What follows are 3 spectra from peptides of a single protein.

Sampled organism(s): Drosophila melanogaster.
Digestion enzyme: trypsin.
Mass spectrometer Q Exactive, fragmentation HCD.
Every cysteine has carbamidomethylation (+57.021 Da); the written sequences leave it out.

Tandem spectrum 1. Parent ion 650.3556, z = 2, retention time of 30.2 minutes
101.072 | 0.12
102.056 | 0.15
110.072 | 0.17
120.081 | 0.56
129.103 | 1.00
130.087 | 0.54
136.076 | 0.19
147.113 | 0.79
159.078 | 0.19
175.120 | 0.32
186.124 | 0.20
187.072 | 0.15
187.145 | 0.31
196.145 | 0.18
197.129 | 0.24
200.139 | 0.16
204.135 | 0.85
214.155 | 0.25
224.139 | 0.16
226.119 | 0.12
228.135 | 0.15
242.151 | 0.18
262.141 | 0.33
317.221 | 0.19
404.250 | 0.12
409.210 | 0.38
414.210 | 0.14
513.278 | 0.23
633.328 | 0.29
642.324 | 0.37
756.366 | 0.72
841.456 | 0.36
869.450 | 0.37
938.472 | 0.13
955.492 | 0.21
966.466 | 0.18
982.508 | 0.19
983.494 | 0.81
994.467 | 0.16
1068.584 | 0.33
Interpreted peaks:
y1: 147.113
y2: 204.135
y3: 317.221
b3: 414.210
b4: 513.278
b5: 642.324
b6: 756.366
b7: 869.450
b8: 983.494
y1-H2O: 129.103
y1-NH3: 130.087
y2-H2O: 186.124
b8-NH3: 966.466
a7: 841.456
a8: 955.492
int QV-CO: 200.139
int QV: 228.135
imm Q: 101.072
imm E: 102.056
Best candidate: REQVENLNIGK (prob. 0.99)

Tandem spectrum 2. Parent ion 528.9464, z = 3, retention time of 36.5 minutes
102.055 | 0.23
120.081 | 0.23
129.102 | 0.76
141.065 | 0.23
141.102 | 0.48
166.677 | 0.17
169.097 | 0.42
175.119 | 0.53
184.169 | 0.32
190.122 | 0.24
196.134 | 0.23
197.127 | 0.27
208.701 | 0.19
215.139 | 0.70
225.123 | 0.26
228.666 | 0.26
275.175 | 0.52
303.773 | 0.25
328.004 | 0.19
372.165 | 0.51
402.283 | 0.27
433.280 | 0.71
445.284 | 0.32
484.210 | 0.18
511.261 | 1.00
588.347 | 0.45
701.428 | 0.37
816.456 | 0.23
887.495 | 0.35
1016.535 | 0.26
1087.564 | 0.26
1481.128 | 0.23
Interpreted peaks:
y1: 175.119
y3: 402.283
y5: 588.347
y6: 701.428
y7: 816.456
y8: 887.495
y9: 1016.535
y10: 1087.564
b2-H2O: 225.123
a1: 102.055
a2: 215.139
Best candidate: ELSAPAEADLGEVKR (prob. 0.99)

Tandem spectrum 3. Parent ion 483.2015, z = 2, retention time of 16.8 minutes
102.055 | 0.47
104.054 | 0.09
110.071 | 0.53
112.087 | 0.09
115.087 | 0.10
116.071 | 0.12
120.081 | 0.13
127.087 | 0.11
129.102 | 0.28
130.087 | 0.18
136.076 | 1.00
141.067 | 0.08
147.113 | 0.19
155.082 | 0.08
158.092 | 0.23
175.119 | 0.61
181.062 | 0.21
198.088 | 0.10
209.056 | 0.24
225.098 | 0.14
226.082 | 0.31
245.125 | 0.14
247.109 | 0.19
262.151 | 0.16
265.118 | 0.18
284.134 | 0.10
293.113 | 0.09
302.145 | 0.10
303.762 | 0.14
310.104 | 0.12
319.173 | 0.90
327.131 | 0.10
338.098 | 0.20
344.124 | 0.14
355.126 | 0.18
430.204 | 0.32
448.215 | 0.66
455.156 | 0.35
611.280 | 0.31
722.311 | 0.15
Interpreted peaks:
y1: 175.119
y2: 262.151
y3: 319.173
y4: 448.215
y5: 611.280
b2: 226.082
b3: 355.126
y1-NH3: 158.092
y2-NH3: 245.125
y3-NH3: 302.145
y4-H2O: 430.204
y6-H2O: 722.311
b2-NH3: 209.056
b3-NH3: 338.098
a2: 198.088
a3: 327.131
int EY-CO: 265.118
int EY: 293.113
imm E: 102.055
imm R-NH3: 112.087
imm Y: 136.076
Best candidate: (pyro)-QNEYEGSR (prob. 0.99)

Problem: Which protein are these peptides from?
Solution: Thioredoxin domain-containing protein 5 homolog (prtp, Q9VYV3).

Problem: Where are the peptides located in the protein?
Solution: ELSAPAEADLGEVKR (143-157), REQVENLNIGK (157-167), QNEYEGSR (391-398).

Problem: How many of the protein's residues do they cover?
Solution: Sequence coverage: 33/416 residues, 8%.